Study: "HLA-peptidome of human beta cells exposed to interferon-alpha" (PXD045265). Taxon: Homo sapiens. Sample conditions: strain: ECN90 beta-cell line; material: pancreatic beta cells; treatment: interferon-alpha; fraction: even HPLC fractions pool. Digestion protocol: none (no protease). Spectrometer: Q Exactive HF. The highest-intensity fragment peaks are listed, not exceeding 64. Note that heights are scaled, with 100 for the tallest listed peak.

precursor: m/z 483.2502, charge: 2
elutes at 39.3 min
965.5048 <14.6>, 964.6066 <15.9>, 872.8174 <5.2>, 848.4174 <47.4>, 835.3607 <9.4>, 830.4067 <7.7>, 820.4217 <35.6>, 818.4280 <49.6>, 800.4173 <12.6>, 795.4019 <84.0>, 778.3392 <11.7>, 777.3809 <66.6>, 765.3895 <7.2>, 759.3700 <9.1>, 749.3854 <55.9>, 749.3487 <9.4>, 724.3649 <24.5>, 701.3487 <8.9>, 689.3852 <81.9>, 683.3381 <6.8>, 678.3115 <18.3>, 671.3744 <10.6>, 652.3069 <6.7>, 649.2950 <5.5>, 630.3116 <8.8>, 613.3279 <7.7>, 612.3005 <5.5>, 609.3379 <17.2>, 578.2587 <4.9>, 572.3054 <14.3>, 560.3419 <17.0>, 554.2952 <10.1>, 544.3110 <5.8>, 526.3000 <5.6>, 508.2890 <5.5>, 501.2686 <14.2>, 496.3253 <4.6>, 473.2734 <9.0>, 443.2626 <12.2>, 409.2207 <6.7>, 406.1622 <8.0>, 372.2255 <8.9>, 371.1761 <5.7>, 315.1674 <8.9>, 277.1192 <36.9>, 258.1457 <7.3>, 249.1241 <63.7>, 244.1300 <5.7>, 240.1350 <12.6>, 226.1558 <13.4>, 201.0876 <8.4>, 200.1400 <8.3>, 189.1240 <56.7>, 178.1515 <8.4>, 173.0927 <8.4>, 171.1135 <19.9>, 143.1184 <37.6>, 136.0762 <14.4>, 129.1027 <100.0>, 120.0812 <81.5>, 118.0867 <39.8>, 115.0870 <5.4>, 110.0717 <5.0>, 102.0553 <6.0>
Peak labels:
y1 118.0867
y2 189.1240
y6 560.3419
y7 689.3852
y8 818.4280
b2 277.1192
b3 406.1622
b6 678.3115
b7 777.3809
b8 848.4174
y2-H2O 171.1135
y7-H2O 671.3744
y8-H2O 800.4173
b7-H2O 759.3700
b8-H2O 830.4067
a2 249.1241
a7 749.3854
a8 820.4217
internal EK-H2O 240.1350
internal SGV 244.1300
internal EK 258.1457
internal SGVA 315.1674
internal KSGV 372.2255
E immonium 102.0553
F immonium 120.0812
Possible peptides:
- FEEKSGVAV (prob. 0.99)
Modified residues: none; Chemical formula: C43H68N10O15; Calculated mass: 964.4866 Da; Matched intensity: 58%; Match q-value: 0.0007; Protein: Guanine nucleotide exchange factor DBS (MCF2L, O15068); Taxon: Homo sapiens; Residues whose order the peaks leave open: K4-G6